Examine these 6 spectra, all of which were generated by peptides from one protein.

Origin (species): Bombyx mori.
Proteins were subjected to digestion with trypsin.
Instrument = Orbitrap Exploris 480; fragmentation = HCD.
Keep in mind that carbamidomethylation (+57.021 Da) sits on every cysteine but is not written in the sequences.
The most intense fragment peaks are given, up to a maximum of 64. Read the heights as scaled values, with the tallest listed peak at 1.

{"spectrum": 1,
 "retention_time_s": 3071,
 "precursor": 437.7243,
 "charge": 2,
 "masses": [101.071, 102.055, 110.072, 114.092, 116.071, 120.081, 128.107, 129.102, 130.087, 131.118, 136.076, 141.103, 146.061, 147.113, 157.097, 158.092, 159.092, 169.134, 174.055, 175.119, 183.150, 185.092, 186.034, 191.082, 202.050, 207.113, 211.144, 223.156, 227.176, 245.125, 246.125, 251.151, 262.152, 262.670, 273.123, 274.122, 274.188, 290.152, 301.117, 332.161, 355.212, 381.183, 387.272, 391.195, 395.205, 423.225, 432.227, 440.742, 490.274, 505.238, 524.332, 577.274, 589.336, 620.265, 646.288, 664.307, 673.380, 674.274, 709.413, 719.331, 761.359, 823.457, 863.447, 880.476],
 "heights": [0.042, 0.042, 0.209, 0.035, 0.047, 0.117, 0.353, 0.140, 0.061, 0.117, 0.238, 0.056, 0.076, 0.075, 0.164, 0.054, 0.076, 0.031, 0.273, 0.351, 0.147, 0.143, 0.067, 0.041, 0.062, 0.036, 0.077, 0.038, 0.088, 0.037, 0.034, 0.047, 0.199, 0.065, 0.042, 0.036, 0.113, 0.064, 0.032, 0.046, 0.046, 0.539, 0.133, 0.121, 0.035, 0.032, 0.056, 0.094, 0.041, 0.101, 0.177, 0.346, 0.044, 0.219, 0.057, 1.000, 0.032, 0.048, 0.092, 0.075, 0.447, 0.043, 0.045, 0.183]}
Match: LPSWESR (very strong, 99%)
Peak labels: y1 +R at 175.119; y2 +S at 262.152; y3 +E at 391.195; y4 +W at 577.274; y5 +S at 664.307; y6 +P at 761.359; y6^2 at 381.183; b2 +LP at 211.144; y1-NH3 at 158.092; y2-NH3 at 245.125; a2 at 183.150; int. PS-CO at 157.097; int. PS at 185.092; immonium E at 102.055; immonium W at 159.092

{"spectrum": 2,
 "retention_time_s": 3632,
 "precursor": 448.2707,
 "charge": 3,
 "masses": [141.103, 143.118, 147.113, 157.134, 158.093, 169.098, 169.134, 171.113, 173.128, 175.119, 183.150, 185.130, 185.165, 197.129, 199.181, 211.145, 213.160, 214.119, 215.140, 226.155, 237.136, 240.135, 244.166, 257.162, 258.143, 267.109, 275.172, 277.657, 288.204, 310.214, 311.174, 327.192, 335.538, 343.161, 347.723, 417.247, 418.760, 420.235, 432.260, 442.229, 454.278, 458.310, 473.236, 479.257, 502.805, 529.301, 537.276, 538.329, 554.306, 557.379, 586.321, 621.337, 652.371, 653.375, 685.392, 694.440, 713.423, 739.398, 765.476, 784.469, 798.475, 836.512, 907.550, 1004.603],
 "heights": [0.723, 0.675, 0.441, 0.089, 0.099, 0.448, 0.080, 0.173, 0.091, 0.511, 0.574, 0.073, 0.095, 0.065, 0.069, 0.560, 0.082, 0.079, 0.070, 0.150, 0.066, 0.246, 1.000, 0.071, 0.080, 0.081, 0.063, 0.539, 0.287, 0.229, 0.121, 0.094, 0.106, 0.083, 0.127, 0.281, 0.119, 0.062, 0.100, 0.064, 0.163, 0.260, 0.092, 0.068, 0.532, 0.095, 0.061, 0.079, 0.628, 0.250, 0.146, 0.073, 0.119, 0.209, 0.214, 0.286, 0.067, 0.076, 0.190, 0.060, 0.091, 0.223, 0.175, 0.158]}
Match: AVPAPAAAHVALVR (very strong, 99%)
Peak labels: y1 +R at 175.119; y4 +ALV at 458.310; y5 +V at 557.379; y6 +H at 694.440; y6^2 at 347.723; y7 +A at 765.476; y8 +A at 836.512; y8^2 at 418.760; y9 +A at 907.550; y9^2 at 454.278; y10 +P at 1004.603; y10^2 at 502.805; y11^2 +A at 538.329; b2 +AV at 171.113; y1-NH3 at 158.093; y2-NH3 at 257.162; a2 at 143.118; int. AAA at 214.119; int. APA at 240.135; int. APAA at 311.174

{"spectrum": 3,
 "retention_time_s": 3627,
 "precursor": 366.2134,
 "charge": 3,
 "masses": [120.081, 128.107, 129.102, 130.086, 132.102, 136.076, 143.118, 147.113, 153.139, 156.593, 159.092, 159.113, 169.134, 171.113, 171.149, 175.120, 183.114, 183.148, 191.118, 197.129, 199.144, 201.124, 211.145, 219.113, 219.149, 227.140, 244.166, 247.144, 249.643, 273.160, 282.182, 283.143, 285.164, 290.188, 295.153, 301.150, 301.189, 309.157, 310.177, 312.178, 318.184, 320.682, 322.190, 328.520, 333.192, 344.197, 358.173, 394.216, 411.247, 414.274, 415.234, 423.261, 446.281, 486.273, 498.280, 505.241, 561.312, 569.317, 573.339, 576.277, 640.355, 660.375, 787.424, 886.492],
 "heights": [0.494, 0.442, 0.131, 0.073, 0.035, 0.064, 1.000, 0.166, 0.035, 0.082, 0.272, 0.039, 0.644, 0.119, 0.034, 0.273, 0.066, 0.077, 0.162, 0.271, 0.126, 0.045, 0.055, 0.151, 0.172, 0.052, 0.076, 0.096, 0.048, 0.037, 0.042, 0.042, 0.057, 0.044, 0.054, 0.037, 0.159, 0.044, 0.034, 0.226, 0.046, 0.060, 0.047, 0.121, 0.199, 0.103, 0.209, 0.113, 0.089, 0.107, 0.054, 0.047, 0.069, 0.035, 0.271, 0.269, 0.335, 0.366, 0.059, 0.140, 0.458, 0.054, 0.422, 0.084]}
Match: LPVFAASVHR (very strong, 99%)
Peak labels: y1 +R at 175.120; y2 +H at 312.178; y2^2 at 156.593; y3 +V at 411.247; y4 +S at 498.280; y4^2 at 249.643; y5 +A at 569.317; y5^2 at 285.164; y6 +A at 640.355; y6^2 at 320.682; y7 +F at 787.424; y7^2 at 394.216; y8 +V at 886.492; y9^3 +P at 328.520; b2 +LP at 211.145; y2-NH3 at 295.153; a2 at 183.148; int. VFA at 318.184; int. PVF at 344.197; int. PVFA at 415.234; int. PVFAA at 486.273; immonium F at 120.081

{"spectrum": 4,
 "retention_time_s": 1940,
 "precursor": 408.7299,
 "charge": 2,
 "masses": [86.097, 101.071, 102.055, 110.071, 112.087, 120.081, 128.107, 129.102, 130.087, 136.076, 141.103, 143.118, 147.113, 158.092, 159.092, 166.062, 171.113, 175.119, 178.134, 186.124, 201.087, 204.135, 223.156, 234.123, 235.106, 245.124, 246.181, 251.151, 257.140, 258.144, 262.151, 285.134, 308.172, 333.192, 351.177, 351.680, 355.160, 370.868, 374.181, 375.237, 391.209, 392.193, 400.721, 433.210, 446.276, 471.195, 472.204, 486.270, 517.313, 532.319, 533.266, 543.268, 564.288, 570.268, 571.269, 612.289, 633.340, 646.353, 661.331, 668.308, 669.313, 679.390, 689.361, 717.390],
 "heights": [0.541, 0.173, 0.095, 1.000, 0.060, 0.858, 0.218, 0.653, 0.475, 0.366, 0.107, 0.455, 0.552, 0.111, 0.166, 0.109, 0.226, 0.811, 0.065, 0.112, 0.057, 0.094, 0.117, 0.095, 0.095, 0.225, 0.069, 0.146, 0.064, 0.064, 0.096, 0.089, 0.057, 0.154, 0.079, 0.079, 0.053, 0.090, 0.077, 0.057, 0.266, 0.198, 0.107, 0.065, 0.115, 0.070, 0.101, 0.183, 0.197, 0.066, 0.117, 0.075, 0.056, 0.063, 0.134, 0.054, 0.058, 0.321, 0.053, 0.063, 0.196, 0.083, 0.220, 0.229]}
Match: VAEAALSR (strong, 90%)
Peak labels: y1 +R at 175.119; y2 +S at 262.151; y3 +L at 375.237; y4 +A at 446.276; y5 +A at 517.313; y6 +E at 646.353; y7 +A at 717.390; b2 +VA at 171.113; y1-NH3 at 158.092; y2-NH3 at 245.124; a2 at 143.118; immonium L/I at 86.097; immonium E at 102.055; immonium R-NH3 at 112.087

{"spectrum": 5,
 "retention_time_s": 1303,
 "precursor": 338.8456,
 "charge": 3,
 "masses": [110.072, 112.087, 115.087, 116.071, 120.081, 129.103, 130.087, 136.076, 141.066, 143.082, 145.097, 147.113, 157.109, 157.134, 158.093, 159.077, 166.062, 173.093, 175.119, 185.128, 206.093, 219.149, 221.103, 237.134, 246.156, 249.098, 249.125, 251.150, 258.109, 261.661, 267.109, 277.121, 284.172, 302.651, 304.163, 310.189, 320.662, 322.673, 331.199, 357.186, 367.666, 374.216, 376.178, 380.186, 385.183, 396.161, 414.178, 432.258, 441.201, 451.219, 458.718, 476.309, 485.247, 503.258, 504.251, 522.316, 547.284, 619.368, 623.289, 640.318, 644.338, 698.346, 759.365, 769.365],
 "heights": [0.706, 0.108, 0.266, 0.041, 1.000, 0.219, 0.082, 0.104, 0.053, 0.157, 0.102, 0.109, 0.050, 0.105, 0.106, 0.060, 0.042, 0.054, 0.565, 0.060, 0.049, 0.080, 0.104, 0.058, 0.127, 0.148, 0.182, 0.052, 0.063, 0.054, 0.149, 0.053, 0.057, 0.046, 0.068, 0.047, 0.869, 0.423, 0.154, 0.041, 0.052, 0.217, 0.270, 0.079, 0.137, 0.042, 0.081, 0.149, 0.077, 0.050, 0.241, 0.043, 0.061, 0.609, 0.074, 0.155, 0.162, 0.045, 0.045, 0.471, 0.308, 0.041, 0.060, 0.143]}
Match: LAADPDKER (very strong, 99%)
Peak labels: y1 +R at 175.119; y2 +E at 304.163; y3 +K at 432.258; y4 +D at 547.284; y5 +P at 644.338; y5^2 at 322.673; y6 +D at 759.365; y6^2 at 380.186; y8^2 +AA at 451.219; b2 +LA at 185.128; y1-H2O at 157.109; y1-NH3 at 158.093; a2 at 157.134; int. AAD at 258.109; immonium R-NH3 at 112.087

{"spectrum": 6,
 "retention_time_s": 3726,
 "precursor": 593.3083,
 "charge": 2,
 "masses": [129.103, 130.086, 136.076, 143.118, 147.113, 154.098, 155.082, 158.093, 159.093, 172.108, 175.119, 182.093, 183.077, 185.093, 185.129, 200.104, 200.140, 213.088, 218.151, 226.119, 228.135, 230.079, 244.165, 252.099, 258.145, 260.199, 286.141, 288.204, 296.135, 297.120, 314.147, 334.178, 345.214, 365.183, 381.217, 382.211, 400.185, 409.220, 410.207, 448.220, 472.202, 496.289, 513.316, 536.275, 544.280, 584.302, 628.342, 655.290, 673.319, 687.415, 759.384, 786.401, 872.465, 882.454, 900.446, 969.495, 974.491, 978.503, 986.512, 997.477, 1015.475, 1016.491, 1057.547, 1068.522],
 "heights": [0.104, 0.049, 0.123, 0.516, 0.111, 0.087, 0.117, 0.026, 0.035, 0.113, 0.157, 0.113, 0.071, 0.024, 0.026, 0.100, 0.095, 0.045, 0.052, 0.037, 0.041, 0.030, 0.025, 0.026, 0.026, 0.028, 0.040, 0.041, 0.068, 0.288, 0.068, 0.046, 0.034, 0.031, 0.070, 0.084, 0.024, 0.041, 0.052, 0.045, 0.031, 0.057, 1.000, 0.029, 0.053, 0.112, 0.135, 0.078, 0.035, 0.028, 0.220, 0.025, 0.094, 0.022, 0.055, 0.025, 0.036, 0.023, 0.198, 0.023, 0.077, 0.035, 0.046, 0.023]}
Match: QANLMDPQLR (very strong, 99%)
Peak labels: y1 +R at 175.119; y2 +L at 288.204; y4 +PQ at 513.316; y5 +D at 628.342; y6 +M at 759.384; y7 +L at 872.465; y8 +N at 986.512; y9 +A at 1057.547; b2 +QA at 200.104; b3 +N at 314.147; y1-NH3 at 158.093; y4-NH3 at 496.289; b2-H2O at 182.093; b2-NH3 at 183.077; b3-H2O at 296.135; b3-NH3 at 297.120; b4-H2O at 409.220; b4-NH3 at 410.207; b6-H2O at 655.290; a2 at 172.108; precursor-H2O^2 at 584.302; int. DP-CO at 185.093; int. NL-CO at 200.140; int. DP at 213.088; int. PQ at 226.119; int. NL at 228.135

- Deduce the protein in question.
  Fatty acid synthase (A0A8R2R2F9).